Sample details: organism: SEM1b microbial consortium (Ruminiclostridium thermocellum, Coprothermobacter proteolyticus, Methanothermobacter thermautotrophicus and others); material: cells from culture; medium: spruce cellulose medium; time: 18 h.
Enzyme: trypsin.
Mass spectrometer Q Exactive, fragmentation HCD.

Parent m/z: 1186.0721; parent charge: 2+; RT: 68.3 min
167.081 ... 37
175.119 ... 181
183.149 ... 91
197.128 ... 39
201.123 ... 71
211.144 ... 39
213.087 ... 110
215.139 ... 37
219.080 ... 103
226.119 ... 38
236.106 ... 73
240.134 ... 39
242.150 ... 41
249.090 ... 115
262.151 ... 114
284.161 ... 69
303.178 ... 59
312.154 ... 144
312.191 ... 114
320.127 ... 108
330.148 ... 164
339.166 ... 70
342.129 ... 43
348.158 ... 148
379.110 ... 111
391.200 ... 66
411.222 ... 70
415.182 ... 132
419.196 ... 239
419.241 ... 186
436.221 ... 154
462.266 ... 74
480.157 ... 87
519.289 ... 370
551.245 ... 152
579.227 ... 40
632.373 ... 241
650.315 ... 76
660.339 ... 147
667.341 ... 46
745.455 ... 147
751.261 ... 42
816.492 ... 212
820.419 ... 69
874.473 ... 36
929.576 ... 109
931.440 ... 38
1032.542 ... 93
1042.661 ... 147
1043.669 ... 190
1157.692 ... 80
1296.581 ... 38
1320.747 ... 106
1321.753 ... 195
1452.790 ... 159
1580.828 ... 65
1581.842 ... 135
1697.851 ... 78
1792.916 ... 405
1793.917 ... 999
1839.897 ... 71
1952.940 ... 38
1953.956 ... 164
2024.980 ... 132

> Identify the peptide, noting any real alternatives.
VTM[Oxidation]AC[Carbamidomethyl]PDEMYDLLALLGSISR
How sure: 99%

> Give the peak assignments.
y1+ (175.119), b2+ (201.123), y2+ (262.151), b3-CH4SO+ (284.161), TM[Oxidation]A internal (320.127), b3-H2O+ (330.148), PDE internal (342.129), b3+ (348.158), M[Oxidation]AC[Carbamidomethyl] internal (379.110), a4+ (391.200), b4+ (419.196), y4+ (462.266), TM[Oxidation]AC[Carbamidomethyl] internal (480.157), y5+ (519.289), b5+ (579.227), y6+ (632.373), y7+ (745.455), PDEMYD internal (751.261), y8+ (816.492), y9+ (929.576), y10+ (1042.661), y10+ iso1 (1043.669), y11+ (1157.692), y12+ (1320.747), y14+ (1580.828), y16+ (1792.916), y17+ (1952.940)

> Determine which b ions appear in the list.
b2, b3, b4 and b5.

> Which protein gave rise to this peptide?
Fructose-1,6-bisphosphate aldolase/phosphatase (fbp, A0A7J4MVX9, Methanothermobacter thermautotrophicus), residues 178 to 198.